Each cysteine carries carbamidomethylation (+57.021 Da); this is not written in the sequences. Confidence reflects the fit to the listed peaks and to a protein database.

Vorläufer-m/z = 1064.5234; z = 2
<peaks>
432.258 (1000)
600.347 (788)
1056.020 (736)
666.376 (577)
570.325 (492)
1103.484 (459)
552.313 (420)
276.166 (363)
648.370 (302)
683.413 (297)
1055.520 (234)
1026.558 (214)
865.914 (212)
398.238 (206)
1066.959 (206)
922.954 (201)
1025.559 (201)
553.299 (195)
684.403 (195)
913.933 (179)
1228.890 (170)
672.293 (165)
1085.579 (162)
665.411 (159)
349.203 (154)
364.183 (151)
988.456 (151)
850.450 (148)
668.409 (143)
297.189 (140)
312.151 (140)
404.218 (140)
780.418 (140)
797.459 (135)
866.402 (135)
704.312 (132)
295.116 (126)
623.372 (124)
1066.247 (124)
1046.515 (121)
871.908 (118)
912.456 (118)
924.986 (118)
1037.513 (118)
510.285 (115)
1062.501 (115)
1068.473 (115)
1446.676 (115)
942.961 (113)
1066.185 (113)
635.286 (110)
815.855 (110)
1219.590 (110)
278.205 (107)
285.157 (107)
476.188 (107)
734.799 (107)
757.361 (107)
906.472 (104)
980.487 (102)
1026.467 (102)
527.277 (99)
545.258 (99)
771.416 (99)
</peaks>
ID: GNLLTALNDIDCGGNPAGVTR
Chance of being right: 0.99
Modifications: only the fixed ones
Calculated monoisotopic mass: 2127.0379 Da
Precursor mass error: -2.6 ppm
Explained intensity: 57%
Bond coverage: 11 of 20
Neutral mass: 2127.032 Da
Fragment annotation:
<peaks>
432.258 (1000) "y4"
600.347 (788) "y6"
1056.020 (736) "precursor-NH3^2"
666.376 (577) "b7-NH3"
570.325 (492) "b6"
1103.484 (459) "y11"
552.313 (420) "b6-H2O"
276.166 (363) "y2"
648.370 (302) "unassigned"
683.413 (297) "b7"
1055.520 (234) "precursor-H2O^2"
1026.558 (214) "b10 M+1"
865.914 (212) "y17^2"
398.238 (206) "b4"
1066.959 (206) "unassigned"
922.954 (201) "unassigned"
1025.559 (201) "b10"
553.299 (195) "b6-NH3"
684.403 (195) "unassigned"
913.933 (179) "y18-NH3^2"
1228.890 (170) "unassigned"
672.293 (165) "unassigned"
1085.579 (162) "unassigned"
665.411 (159) "b7-H2O"
349.203 (154) "unassigned"
364.183 (151) "unassigned"
988.456 (151) "y10"
850.450 (148) "unassigned"
668.409 (143) "unassigned"
297.189 (140) "unassigned"
312.151 (140) "unassigned"
404.218 (140) "unassigned"
780.418 (140) "b8-NH3"
797.459 (135) "b8"
866.402 (135) "unassigned"
704.312 (132) "unassigned"
295.116 (126) "unassigned"
623.372 (124) "unassigned"
1066.247 (124) "unassigned"
1046.515 (121) "unassigned"
871.908 (118) "unassigned"
912.456 (118) "unassigned"
924.986 (118) "unassigned"
1037.513 (118) "unassigned"
510.285 (115) "unassigned"
1062.501 (115) "unassigned"
1068.473 (115) "unassigned"
1446.676 (115) "unassigned"
942.961 (113) "unassigned"
1066.185 (113) "unassigned"
635.286 (110) "unassigned"
815.855 (110) "unassigned"
1219.590 (110) "unassigned"
278.205 (107) "unassigned"
285.157 (107) "b3"
476.188 (107) "unassigned"
734.799 (107) "unassigned"
757.361 (107) "unassigned"
906.472 (104) "unassigned"
980.487 (102) "unassigned"
1026.467 (102) "unassigned"
527.277 (99) "unassigned"
545.258 (99) "unassigned"
771.416 (99) "y8"
</peaks>

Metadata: In terms of species, the sample is from Flavobacterium sp. F52. Cultures harvested at mid-late growth, lysed by boiling in LDS buffer, single SDS-PAGE gel band excised, reduced/alkylated, trypsin digested; nanoLC-ESI-MS/MS on Orbitrap Fusion, 60 min gradient, 25 cm column; MaxQuant LFQ. Recorded for this sample: strain: DSM2064 (UW101); material: whole cells; medium: minimal A medium with xyloglucan. Protease for the digest: trypsin. Mass spectrometer used: Orbitrap Fusion.